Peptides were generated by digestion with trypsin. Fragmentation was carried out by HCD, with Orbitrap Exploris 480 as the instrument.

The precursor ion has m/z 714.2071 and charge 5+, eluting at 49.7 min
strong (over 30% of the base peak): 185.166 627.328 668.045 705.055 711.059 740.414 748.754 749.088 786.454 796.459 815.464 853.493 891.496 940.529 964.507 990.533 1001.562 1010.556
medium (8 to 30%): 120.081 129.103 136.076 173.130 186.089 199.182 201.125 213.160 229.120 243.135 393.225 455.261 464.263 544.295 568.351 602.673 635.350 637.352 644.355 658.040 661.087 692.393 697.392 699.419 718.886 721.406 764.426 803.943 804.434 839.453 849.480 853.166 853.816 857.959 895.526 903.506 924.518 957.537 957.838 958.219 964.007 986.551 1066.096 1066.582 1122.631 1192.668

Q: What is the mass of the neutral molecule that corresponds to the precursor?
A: 3565.999 Da, calculated as (m/z − 1.00728) × 5.

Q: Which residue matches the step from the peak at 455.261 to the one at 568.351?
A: The match is leucine or isoleucine (L/I): gap 113.090, residue mass 113.084.

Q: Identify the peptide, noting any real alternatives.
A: VGIGQLEVVDLSILEPVKAGLYEEITRVKGEGR [high]

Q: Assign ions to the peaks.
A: y18+++ at 668.045, y22+++ at 815.464, y20+++ M+1 at 749.088, y24+++ at 891.496, y18++ at 1001.562, y20+++ at 748.754, b8 at 796.459, y21+++ at 786.454, b10 at 1010.556, y19+++ at 711.059, y15++ at 839.453, y25+++ at 924.518, b7 at 697.392, internal-LS at 201.125, internal-EV at 229.120, y26+++ at 957.537, y23+++ at 853.166, a2 at 129.103, y16++ at 903.506, b12-H2O at 1192.668, y14++ at 803.943, internal-GQ at 186.089, internal-LE at 243.135, y20++ at 1122.631, internal-LS-CO at 173.130, y19++ at 1066.096, b9 at 895.526, b5 at 455.261, y12++ at 718.886, y11++ at 637.352, imm Y at 136.076, y16+++ at 602.673, b6 at 568.351

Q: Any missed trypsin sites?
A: 3, namely after K18, R27 and K29.